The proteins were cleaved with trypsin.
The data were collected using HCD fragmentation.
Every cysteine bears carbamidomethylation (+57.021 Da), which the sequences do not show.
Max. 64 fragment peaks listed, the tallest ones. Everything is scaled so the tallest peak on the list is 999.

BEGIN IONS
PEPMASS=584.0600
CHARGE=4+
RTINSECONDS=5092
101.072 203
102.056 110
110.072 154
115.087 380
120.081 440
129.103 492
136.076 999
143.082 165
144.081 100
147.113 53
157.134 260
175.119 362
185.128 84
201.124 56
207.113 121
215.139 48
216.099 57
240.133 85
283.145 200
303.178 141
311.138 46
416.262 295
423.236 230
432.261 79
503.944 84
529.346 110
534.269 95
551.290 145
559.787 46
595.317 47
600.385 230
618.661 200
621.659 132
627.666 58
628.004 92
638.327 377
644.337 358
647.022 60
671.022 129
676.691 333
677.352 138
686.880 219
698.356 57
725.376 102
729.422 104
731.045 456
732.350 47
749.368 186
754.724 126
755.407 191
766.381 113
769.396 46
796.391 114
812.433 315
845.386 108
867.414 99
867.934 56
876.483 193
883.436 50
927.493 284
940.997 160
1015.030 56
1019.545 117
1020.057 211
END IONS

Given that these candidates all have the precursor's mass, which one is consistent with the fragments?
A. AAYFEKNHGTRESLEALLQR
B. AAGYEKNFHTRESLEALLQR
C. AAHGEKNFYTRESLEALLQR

Option A, AAYFEKNHGTRESLEALLQR.

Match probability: 90%
Fragment annotation: 136.076 is Imm-Y, 731.045 is y_18(3+), 120.081 is Imm-F, 115.087 is a_2, 175.119 is y_1, 676.691 is y_17(3+), 812.433 is y_14(2+), 416.262 is y_3, 157.134 is internal AL-28, 600.385 is y_5, 686.880 is y_12(2+), 101.072 is Imm-Q, 283.145 is internal YF-28, 876.483 is y_15(2+), 755.407 is y_13(2+), 143.082 is b_2, 940.997 is y_16(2+), 110.072 is Imm-H, 303.178 is y_2, 754.724 is y_19(3+), 102.056 is Imm-E, 529.346 is y_4, 729.422 is y_6, 867.414 is b_15(2+), 628.004 is y_16(3+) isotope, 503.944 is y_13(3+), 185.128 is internal AL, 627.666 is y_16(3+), 201.124 is internal SL, 311.138 is internal YF